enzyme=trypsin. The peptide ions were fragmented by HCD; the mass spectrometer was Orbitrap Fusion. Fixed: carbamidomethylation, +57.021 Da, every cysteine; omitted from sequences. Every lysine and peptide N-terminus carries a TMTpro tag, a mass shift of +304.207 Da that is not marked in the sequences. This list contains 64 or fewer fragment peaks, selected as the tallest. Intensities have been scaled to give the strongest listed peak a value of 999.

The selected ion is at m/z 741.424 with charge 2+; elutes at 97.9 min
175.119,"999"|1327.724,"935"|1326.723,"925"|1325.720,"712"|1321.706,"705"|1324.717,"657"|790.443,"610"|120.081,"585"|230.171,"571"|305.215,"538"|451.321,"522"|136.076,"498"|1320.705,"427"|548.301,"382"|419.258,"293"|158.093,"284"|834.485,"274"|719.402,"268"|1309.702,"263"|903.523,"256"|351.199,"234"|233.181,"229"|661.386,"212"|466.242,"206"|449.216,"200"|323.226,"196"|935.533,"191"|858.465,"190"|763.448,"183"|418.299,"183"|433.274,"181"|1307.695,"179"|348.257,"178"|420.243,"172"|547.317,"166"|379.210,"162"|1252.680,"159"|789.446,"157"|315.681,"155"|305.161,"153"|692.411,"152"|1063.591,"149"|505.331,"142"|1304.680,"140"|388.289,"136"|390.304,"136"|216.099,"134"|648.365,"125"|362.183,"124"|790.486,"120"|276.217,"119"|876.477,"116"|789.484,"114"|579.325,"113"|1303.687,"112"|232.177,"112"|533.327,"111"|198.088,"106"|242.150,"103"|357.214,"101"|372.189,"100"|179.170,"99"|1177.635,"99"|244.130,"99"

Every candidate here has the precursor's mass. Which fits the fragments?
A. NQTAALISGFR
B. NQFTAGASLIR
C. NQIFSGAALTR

A
Matched b and y ion counts: 15 for A, 5 for B and 5 for C.

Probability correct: 0.99
Ions assigned: 120.081 = Imm-F; 158.093 = y1-NH3; 175.119 = y1; 244.130 = internal-TAA; 305.161 = y2-NH3; 305.215 = intact tag; 357.214 = internal-TAAL; 362.183 = y3-NH3; 372.189 = internal-QTAA; 379.210 = y3; 419.258 = b1; 449.216 = y4-NH3; 466.242 = y4; 547.317 = b2; 579.325 = y5; 648.365 = b3; 692.411 = y6; 719.402 = b4; 763.448 = y7; 790.443 = b5; 834.485 = y8; 903.523 = b6; 935.533 = y9; 1063.591 = y10